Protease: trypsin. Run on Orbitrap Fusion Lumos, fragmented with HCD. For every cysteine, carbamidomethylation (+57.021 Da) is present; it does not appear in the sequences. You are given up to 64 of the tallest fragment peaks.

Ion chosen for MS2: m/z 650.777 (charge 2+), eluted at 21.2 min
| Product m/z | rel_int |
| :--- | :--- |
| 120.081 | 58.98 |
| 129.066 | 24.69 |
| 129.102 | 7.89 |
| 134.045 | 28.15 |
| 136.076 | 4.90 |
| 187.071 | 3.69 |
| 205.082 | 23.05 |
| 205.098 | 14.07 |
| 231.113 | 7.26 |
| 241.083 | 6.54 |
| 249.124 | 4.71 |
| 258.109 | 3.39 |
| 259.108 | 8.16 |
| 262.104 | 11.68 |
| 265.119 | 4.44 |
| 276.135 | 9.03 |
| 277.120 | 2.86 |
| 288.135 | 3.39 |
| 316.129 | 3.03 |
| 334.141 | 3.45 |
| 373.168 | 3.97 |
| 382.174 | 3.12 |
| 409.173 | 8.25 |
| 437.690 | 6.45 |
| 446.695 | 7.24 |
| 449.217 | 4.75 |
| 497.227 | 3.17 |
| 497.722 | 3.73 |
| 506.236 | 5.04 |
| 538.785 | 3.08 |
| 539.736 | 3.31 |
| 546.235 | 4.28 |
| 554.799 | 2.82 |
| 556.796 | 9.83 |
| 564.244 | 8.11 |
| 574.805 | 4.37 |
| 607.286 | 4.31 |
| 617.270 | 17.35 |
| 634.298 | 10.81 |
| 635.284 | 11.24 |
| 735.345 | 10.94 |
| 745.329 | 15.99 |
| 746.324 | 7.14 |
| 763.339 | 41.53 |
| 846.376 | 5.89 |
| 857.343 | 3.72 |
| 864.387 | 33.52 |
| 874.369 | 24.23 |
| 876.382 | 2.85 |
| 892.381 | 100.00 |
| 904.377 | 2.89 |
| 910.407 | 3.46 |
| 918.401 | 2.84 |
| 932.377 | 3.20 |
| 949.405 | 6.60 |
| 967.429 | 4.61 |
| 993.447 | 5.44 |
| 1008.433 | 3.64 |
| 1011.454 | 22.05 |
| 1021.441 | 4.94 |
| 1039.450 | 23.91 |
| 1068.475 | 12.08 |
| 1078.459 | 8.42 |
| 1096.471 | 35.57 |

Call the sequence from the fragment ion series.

Precursor at m/z 650.777 and 2+, hence neutral mass 1299.539 Da.

y series | from C-terminus | start H2O + H+ (19.018):
y1 134.045: +115.027 = D
y2 205.082: +71.037 = A
y3 262.104: +57.022 = G
y4 409.173: +147.069 = F
y? 1008.433: +599.260 = an open gap
From: last y ion; to: whole peptide (MH+); difference: 292.11 = a gap, perhaps E + Y

b series, N-terminal end first, starting from the mass of a proton (1.007):
b? 449.217: +448.210 = an open gap
b? 564.244: +115.027 = D
b? 635.284: +71.040 = A
b? 763.339: +128.055 = Q
b? 892.381: +129.042 = E
b? 1039.450: +147.069 = F
b? 1096.471: +57.021 = G
The whole peptide (MH+ - H2O) lies 186.07 above the last b ion, matching a gap, perhaps W, or A + D, or E + G

Joining the ladders at b 449.217 and y 1008.433: 156.10 = R

That gives [292.11]RDAQEFGAD; these steps do not settle the rest.

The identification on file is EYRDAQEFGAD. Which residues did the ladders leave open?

- EY: calculated 292.106, observed 292.11
Peptide mass: 1299.537 Da (calculated).

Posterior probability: 0.99
Fragment assignments:
- 120.08: Imm-F
- 129.07: internal GA
- 134.05: y1
- 136.08: Imm-Y
- 187.07: y2-H2O
- 205.08: y2
- 205.10: internal FG
- 249.12: internal EF-CO
- 258.11: internal QE
- 259.11: internal EF-H2O
- 262.10: y3
- 265.12: a2
- 276.14: internal FGA
- 277.12: internal EF
- 316.13: internal EFG-H2O
- 334.14: internal EFG
- 373.17: b6-H2O++
- 382.17: b6++
- 409.17: y4
- 437.69: b7-H2O++
- 446.70: b7++
- 449.22: b3
- 506.24: internal YRDA
- 539.74: b9-H2O++
- 546.24: b4-H2O
- 564.24: b4
- 607.29: a5
- 617.27: b5-H2O
- 635.28: b5
- 735.35: a6
- 745.33: b6-H2O
- 763.34: b6
- 864.39: a7
- 874.37: b7-H2O
- 892.38: b7
- 1008.43: y9
- 1011.45: a8
- 1021.44: b8-H2O
- 1039.45: b8
- 1068.48: a9
- 1078.46: b9-H2O
- 1096.47: b9